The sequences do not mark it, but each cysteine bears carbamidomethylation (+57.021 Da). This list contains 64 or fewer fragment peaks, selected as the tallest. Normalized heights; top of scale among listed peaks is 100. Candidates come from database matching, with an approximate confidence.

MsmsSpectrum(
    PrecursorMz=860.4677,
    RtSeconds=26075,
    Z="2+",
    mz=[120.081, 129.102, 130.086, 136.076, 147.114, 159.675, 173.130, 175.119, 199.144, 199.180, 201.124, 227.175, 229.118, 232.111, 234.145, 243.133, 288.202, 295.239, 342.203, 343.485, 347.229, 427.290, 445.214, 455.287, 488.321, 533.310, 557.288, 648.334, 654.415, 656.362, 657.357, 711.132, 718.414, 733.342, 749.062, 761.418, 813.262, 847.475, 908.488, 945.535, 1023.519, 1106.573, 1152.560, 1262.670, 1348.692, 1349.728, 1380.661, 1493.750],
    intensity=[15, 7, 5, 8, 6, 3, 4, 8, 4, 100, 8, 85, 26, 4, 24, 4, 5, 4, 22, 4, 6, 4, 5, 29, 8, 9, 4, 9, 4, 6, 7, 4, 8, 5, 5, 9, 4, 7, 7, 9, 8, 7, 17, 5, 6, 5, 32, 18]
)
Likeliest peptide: LLIDIEDFLDWISK (99%)
Mods: none | Theoretical neutral mass: 1718.9131 Da | Matched intensity: 76% | Backbone bonds with an ion: 12 of 13 | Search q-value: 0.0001 | Measured neutral mass: 1718.921 Da | Order not shown by the fragments: none
Peak annotations: 120.081 -> immonium F, 129.102 -> y_1-18, 130.086 -> y_1-17, 147.114 -> y_1, 173.130 -> int. IS-28, 199.180 -> a_2, 201.124 -> int. IS, 227.175 -> b_2, 229.118 -> int. ID, 234.145 -> y_2, 243.133 -> int. IE, 342.203 -> int. LID, 347.229 -> y_3, 427.290 -> a_4, 455.287 -> b_4, 533.310 -> y_4, 648.334 -> y_5, 761.418 -> y_6, 908.488 -> y_7, 1023.519 -> y_8, 1152.560 -> y_9, 1380.661 -> y_11, 1493.750 -> y_12

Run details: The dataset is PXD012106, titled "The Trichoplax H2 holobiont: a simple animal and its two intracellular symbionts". The origin of the sample is Trichoplax sp. H2. Sample details: material: whole animals. Proteolysis: trypsin. MS/MS on Q Exactive, fragmentation by HCD.